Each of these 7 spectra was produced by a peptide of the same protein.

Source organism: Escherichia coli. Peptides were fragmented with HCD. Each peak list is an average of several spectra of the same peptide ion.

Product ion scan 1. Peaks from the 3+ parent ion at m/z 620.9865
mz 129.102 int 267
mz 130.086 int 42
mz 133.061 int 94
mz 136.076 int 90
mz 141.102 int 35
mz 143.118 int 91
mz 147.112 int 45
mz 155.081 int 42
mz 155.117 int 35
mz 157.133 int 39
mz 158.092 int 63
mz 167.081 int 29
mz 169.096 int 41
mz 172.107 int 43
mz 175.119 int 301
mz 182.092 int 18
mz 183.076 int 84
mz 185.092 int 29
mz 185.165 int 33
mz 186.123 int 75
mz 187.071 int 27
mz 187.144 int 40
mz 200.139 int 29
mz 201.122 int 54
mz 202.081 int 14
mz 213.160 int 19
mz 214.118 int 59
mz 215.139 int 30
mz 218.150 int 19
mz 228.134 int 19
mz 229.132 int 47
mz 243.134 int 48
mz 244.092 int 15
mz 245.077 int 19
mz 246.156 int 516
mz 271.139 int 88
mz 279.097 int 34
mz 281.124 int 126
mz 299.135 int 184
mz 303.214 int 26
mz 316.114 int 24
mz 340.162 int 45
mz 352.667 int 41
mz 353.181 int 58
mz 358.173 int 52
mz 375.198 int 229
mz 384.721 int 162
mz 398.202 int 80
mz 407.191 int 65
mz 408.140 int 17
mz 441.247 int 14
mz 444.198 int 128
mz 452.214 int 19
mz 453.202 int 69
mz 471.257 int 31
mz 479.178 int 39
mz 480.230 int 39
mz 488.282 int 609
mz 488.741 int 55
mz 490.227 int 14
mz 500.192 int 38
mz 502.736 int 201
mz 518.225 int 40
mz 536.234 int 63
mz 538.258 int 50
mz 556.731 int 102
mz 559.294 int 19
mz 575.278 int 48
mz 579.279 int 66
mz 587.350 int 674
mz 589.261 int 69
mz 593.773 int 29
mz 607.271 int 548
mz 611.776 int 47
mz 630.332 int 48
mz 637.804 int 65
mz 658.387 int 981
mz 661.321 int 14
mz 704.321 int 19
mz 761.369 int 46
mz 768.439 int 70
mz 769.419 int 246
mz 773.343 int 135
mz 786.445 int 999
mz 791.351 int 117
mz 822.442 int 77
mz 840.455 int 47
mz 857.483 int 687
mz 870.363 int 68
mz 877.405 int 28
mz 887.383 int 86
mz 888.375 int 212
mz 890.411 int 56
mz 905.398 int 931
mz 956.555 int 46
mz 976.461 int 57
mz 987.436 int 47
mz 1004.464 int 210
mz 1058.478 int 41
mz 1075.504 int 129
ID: KYDEAPSNVAQAVIEAR [99%]
Matched peaks:
y1+	175.119
y2+	246.156
y3+	375.198
y4+	488.282
y5+	587.350
y6+	658.387
y7+	786.445
y8+	857.483
y9+	956.555
b3+	407.191
b4+	536.234
b5+	607.271
b6+	704.321
b6++	352.667
b7+	791.351
b8+	905.398
b8++	453.202
b9+	1004.464
b9++	502.736
b10+	1075.504
b10++	538.258
b12++	637.804
y1-NH3+	158.092
y2-NH3+	229.132
y3-NH3+	358.173
y4-NH3+	471.257
y7-H2O+	768.439
y7-NH3+	769.419
y7-H2O++	384.721
y8-NH3+	840.455
b4-H2O+	518.225
b5-H2O+	589.261
b7-H2O+	773.343
b8-H2O+	887.383
b8-NH3+	888.375
b8-H2O++	444.198
b9-NH3+	987.436
b10-NH3+	1058.478
b11-NH3++	593.773
a5+	579.279
a8+	877.405
a9+	976.461
int(AP-CO)	141.102
int(PS-H2O)	167.081
int(AP)	169.096
int(PS)	185.092
int(VI-CO)	185.165
int(NV-CO)	186.123
int(SN)	202.081
int(VI)	213.160
int(NV)	214.118
int(IE-CO)	215.139
int(IE)	243.134
int(DE)	245.077
int(AQA)	271.139
int(YD)	279.097
int(PSN-H2O)	281.124
int(PSN)	299.135
int(DEA)	316.114
int(PSNV)	398.202
int(YDE)	408.140
int(YDEA)	479.178
immonium Y	136.076

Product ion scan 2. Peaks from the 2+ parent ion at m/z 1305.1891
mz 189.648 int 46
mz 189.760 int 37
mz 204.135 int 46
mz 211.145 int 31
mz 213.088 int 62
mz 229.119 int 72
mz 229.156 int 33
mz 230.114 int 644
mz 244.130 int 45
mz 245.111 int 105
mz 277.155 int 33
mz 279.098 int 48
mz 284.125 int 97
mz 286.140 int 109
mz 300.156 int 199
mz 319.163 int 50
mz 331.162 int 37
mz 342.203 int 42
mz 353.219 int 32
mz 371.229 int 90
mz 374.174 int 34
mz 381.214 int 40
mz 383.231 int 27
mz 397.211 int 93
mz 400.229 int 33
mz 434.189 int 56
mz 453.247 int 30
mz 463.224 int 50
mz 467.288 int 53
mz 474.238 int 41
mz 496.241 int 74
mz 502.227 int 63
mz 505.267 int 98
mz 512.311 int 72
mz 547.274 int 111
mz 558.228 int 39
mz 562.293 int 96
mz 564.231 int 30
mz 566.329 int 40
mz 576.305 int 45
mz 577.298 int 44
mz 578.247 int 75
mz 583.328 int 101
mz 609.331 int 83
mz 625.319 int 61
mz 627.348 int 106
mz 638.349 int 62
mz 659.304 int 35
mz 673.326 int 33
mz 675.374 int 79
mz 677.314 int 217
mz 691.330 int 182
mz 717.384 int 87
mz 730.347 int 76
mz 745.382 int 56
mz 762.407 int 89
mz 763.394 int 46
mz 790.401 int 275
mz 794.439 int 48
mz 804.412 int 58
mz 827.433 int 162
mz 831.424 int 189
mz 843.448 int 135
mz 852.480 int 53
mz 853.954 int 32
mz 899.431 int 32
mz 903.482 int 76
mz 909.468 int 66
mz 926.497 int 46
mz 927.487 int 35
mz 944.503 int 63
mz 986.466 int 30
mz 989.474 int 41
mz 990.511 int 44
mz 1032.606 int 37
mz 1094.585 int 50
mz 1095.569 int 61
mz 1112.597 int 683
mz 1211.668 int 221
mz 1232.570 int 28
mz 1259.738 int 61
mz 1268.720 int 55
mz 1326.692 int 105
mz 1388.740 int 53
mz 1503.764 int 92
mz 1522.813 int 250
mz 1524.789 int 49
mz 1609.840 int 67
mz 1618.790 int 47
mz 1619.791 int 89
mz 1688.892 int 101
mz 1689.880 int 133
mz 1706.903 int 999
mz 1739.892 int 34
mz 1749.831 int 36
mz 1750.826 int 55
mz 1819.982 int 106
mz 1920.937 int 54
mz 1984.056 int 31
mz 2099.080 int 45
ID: LDAVIDYLPSPVDVPAINGILDDGK [99%]
Matched peaks:
y2+	204.135
y3+	319.163
y4+	434.189
y5+	547.274
y7+	717.384
y8+	831.424
y9+	944.503
y11+	1112.597
y12+	1211.668
y13+	1326.692
y15+	1522.813
y16+	1609.840
y17+	1706.903
y17++	853.954
y18+	1819.982
b2+	229.119
b3+	300.156
b5+	512.311
b7+	790.401
b8+	903.482
y9-H2O+	926.497
y9-NH3+	927.487
y11-H2O+	1094.585
y11-NH3+	1095.569
y17-H2O+	1688.892
y17-NH3+	1689.880
b4-H2O+	381.214
b6-H2O+	609.331
a7+	762.407
int(LP)	211.145
int(YL)	277.155
int(DY)	279.098
int(DAV)	286.140
int(ILD)	342.203
int(PAING)	453.247
int(PSPVD)	496.241
int(IDYL)	505.267
int(PAINGI)	566.329

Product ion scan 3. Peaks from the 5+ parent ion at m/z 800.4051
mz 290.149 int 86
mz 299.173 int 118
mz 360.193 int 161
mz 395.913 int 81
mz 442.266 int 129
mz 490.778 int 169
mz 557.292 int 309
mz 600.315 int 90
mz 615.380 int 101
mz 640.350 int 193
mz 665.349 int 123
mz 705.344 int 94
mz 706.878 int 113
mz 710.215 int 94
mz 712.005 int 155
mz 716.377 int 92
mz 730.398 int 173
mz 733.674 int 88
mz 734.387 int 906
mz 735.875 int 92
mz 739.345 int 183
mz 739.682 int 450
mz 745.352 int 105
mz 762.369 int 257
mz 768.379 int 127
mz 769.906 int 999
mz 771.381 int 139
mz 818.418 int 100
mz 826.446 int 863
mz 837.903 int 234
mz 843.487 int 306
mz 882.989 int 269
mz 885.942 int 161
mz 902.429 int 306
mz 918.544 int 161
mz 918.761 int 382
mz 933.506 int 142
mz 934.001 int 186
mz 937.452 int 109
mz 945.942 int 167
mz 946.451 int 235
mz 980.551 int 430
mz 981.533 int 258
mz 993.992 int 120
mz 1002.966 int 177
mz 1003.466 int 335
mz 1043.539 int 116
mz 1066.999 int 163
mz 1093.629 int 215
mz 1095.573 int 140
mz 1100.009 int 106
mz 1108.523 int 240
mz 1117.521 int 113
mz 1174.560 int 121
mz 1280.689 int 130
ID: LAKEDPSFRVWTDEESNQTIIAGMGELHLDIIVDR [99%]
Matched peaks:
y2+	290.149
y5+	615.380
y6+	730.398
y7+	843.487
y8+	980.551
y8++	490.778
y9+	1093.629
y11++	640.350
y13++	734.387
y14++	769.906
y15++	826.446
y16++	882.989
y17++	933.506
y22+++	818.418
b4+	442.266
b5+	557.292
b11++	665.349
b14++	837.903
b15++	902.429
b16++	945.942
b17++	1002.966
b18++	1066.999
b19++	1117.521
b19+++	745.352
b12-H2O++	706.878
b16-NH3++	937.452
b19-H2O++	1108.523
y17++ iso1	934.001
b16++ iso1	946.451
b17++ iso1	1003.466

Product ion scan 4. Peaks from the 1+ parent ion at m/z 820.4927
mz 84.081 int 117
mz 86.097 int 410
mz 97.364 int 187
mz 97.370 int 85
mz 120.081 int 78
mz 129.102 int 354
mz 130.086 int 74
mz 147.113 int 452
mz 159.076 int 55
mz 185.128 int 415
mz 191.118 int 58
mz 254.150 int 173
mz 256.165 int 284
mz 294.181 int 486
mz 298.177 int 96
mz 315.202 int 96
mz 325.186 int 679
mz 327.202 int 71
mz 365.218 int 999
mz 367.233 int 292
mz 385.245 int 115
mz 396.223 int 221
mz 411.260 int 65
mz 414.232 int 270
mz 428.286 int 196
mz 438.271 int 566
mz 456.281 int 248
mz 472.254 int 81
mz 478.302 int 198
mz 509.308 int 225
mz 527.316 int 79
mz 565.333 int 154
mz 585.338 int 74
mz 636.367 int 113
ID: LAASIAFK [99%]
Matched peaks:
y1+	147.113
y2+	294.181
y3+	365.218
y4+	478.302
y5+	565.333
y6+	636.367
b2+	185.128
b3+	256.165
b5+	456.281
b6+	527.316
y1-H2O+	129.102
b4-H2O+	325.186
b5-H2O+	438.271
b6-H2O+	509.308
a5+	428.286
int(AS)	159.076
immonium K-NH3	84.081
immonium L/I	86.097
immonium F	120.081

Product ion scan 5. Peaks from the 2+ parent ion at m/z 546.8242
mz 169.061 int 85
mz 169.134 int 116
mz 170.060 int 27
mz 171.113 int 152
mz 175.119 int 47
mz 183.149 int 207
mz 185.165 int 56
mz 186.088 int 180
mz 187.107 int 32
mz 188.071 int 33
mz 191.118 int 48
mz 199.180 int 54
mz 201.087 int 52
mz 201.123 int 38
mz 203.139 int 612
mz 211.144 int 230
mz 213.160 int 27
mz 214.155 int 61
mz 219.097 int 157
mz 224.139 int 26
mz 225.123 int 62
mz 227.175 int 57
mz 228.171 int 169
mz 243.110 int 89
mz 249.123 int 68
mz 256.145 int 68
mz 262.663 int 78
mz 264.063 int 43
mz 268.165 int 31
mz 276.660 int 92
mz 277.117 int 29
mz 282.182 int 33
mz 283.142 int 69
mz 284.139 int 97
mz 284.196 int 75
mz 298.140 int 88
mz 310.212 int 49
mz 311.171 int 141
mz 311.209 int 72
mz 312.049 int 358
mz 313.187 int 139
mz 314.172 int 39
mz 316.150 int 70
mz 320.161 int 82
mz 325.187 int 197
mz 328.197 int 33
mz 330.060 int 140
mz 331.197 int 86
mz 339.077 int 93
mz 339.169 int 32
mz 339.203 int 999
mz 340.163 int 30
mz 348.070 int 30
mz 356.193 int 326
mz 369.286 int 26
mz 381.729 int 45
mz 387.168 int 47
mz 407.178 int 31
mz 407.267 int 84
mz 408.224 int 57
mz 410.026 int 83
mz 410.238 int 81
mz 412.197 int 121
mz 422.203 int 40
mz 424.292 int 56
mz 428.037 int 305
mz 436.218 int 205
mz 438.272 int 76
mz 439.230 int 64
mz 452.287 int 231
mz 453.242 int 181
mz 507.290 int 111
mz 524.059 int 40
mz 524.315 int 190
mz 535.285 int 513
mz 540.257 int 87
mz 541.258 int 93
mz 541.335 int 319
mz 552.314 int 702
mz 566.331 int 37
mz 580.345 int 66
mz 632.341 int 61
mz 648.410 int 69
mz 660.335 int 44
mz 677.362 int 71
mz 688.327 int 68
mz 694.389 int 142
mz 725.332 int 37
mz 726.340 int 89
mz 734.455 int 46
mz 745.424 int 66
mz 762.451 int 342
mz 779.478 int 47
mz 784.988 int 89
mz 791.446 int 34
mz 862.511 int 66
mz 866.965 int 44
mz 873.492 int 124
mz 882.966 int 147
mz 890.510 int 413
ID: LGANPVPLQLA [99%]
Matched peaks:
y2+	203.139
y3+	331.197
y5+	541.335
b2+	171.113
b4+	356.193
b5+	453.242
b6+	552.314
b8+	762.451
b9+	890.510
y3-H2O+	313.187
y3-NH3+	314.172
b3-H2O+	224.139
b4-NH3+	339.169
b5-NH3+	436.218
b6-NH3+	535.285
b7-NH3+	632.341
b8-NH3+	745.424
a3+	214.155
a4+	328.197
a6+	524.315
a8+	734.455
a9+	862.511
int(GAN)	243.110
int(ANP)	283.142
int(VPL)	310.212
int(NPV)	311.171
int(PLQ)	339.203
int(GANP)	340.163
int(PVPL)	407.267
int(NPVP)	408.224
int(VPLQ)	438.272
int(PLQL)	452.287
int(PVPLQL)	648.410

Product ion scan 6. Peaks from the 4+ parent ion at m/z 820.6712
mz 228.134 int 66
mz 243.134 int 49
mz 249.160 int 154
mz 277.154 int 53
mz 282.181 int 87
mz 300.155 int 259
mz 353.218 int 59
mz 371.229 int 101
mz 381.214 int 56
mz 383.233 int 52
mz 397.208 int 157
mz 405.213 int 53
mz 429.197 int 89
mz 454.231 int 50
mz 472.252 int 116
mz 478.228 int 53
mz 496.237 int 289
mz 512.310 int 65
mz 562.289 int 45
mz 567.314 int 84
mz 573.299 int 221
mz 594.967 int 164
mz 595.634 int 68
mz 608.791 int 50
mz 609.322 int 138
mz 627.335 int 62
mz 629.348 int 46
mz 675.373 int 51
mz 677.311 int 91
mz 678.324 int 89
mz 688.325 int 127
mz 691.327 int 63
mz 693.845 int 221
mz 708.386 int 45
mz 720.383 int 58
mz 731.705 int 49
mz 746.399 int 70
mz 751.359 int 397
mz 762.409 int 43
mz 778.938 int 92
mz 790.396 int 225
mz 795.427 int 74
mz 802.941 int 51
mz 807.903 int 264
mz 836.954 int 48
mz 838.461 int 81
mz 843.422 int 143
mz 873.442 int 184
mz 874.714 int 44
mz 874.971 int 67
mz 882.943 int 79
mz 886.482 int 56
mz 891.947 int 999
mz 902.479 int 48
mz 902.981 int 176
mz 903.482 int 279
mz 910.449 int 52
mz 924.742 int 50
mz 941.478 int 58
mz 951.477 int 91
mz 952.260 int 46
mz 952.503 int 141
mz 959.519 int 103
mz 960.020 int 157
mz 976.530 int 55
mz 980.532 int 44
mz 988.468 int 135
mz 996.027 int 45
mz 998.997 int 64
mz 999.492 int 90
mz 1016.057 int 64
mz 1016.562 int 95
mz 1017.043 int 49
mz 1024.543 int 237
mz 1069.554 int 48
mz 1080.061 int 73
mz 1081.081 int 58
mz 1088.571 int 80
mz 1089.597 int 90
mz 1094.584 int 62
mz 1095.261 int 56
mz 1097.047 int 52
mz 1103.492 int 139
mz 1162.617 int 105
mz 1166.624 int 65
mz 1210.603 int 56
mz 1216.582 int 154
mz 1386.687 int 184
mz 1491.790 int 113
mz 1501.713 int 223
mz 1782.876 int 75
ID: LDAVIDYLPSPVDVPAIN(+0.98)GILDDGKDTPAER [99%]
Matched peaks:
y4+	472.252
y5+	573.299
y6+	688.325
y8+	873.442
y9+	988.468
y10+	1103.492
y11+	1216.582
y11++	608.791
y13+	1386.687
y13++	693.845
y14+	1501.713
y14++	751.359
y15++	807.903
y16++	843.422
y17+	1782.876
y17++	891.947
y17+++	594.967
y18++	941.478
y19++	998.997
y21++	1097.047
y21+++	731.705
b3+	300.155
b5+	512.310
b6+	627.335
b7+	790.396
b8+	903.482
y17-H2O++	882.943
b4-H2O+	381.214
b6-H2O+	609.322
b10-H2O+	1069.554
a7+	762.409
int(YL-CO)	249.160
int(YL)	277.154
int(PAI)	282.181
int(PAIN(+0.98))	397.208
int(PAIN(+0.98)G)	454.231
int(PSPVD)	496.237
int(PAIN(+0.98)GI)	567.314
y19++ iso1	999.492

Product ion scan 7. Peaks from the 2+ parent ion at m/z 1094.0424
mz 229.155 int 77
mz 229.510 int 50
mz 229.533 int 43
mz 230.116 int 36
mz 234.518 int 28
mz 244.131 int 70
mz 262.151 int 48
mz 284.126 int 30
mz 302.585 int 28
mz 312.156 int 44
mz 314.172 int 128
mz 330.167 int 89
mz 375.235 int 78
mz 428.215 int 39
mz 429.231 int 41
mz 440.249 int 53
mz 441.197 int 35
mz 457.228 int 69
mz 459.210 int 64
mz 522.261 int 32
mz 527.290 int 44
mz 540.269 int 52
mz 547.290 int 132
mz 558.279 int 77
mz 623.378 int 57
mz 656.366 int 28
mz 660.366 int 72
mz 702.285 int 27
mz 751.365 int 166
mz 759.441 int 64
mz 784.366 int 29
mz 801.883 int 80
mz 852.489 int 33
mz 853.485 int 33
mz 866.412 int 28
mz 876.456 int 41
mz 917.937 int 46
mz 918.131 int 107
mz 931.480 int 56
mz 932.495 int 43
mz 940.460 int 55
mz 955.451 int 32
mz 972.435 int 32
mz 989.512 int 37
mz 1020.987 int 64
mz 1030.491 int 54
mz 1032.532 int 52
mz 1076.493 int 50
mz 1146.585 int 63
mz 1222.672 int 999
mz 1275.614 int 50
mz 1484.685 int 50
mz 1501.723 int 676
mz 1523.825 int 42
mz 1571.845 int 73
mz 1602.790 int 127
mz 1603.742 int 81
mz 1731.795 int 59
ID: KVEVETPEENTGDVIGDLSR [99%]
Matched peaks:
y2+	262.151
y3+	375.235
y5+	547.290
y6+	660.366
y7+	759.441
y9+	931.480
y10+	1032.532
y11+	1146.585
y12+	1275.614
y14+	1501.723
y14++	751.365
y15+	1602.790
y15++	801.883
y16+	1731.795
y16++	866.412
y14-NH3+	1484.685
y19-H2O++	1020.987
int(VET-H2O)	312.156
int(VET)	330.167
int(VEVE)	457.228
int(EVET)	459.210
y9+ iso1	932.495

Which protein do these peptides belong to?
Elongation factor G (fusA, P0A6M8).

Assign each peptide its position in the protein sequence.
LGANPVPLQLA (162-172), LDAVIDYLPSPVDVPAINGILDDGK (279-303), LDAVIDYLPSPVDVPAINGILDDGKDTPAER (279-309), LAKEDPSFRVWTDEESNQTIIAGMGELHLDIIVDR (438-472), LAASIAFK (595-602), KVEVETPEENTGDVIGDLSR (618-637), KYDEAPSNVAQAVIEAR (686-702).

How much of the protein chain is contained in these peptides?
Sequence coverage is 17% (122 of 704 residues).